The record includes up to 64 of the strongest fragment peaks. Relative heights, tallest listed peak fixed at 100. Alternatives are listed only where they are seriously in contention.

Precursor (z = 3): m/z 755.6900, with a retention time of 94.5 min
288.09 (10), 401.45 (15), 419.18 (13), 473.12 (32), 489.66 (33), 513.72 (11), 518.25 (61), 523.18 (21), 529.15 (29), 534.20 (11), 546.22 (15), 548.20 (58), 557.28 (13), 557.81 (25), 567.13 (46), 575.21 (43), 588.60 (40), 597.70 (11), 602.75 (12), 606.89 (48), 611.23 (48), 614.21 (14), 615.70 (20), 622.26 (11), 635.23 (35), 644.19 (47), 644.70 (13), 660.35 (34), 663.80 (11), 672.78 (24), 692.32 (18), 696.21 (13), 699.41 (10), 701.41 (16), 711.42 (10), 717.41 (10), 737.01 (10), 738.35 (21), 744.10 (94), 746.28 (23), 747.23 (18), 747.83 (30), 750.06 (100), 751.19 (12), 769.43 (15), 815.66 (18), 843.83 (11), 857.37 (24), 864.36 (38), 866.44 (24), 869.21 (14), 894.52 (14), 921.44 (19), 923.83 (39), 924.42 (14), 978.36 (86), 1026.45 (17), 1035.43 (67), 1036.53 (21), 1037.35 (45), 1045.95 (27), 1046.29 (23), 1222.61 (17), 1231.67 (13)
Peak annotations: 288.09 (y2), 419.18 (y3), 534.20 (y4), 635.23 (y5), 864.36 (y7), 921.44 (y8), 978.36 (y9), 489.66 (y9^2), 1035.43 (y10), 518.25 (y10^2), 611.23 (y12^2), 717.41 (y14^2), 615.70 (b12^2), 644.19 (b13^2), 672.78 (b14^2), 701.41 (b15^2), 866.44 (b18^2), 923.83 (b19^2), 1045.95 (b21^2), 1026.45 (b10-H2O), 557.28 (b11-H2O^2), 606.89 (b12-H2O^2), 663.80 (b14-H2O^2), 692.32 (b15-H2O^2), 857.37 (b18-H2O^2), 1036.53 (y10 M+1)
Peptide matches:
#1 EKN[Deamidated]GAETTLVSVGGGDNTDMIR (confidence 0.85)
#2 anything else (confidence 0.15)
Modifications: deamidation on N3
Share of listed intensity explained: 45%
Cleavages seen: 11 of 21
Protein match: Electron transfer flavoprotein alpha/beta-subunit (dsmv_2378, S7TTR5)
Residues: 49-70
Precursor neutral mass: 2264.048 Da

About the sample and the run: Sample: Desulfococcus multivorans DSM 2059. Sample conditions: strain: 1be1 (DSM 2059); material: cells; extract: whole-cell lysate, tryptic digest (soluble proteins, shotgun). Proteins were digested with trypsin. Which instrument? Bruker Daltonics amaZon series. Fragment tolerance: 0.5 m/z.